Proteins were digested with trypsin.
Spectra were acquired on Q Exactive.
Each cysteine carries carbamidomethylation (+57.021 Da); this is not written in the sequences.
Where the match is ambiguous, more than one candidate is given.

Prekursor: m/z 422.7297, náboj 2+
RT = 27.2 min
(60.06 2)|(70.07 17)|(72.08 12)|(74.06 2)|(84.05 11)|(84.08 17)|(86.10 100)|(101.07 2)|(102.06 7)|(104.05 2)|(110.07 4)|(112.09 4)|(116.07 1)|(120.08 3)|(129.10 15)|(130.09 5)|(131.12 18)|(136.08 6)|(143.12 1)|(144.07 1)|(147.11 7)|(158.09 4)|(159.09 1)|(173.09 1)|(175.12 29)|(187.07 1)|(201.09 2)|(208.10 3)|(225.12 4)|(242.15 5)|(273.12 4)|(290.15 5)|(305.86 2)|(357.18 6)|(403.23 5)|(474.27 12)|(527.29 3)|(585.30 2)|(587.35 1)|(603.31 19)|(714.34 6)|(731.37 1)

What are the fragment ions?
- 175.12: y1 +R
- 290.15: y2 +D
- 403.23: y3 +I
- 474.27: y4 +A
- 603.31: y5 +E
- 731.37: y6 +Q
- 242.15: b2 +LQ
- 158.09: y1-NH3
- 273.12: y2-NH3
- 585.30: y5-H2O
- 714.34: y6-NH3
- 357.18: y6-H2O++
- 225.12: b2-NH3
- 173.09: int. EA-CO
- 201.09: int. EA
- 84.05: immonium E-H2O
- 86.10: immonium L/I
- 101.07: immonium Q
- 102.06: immonium E
- 112.09: immonium R-NH3

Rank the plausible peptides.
{"LQEAIDR": 0.99}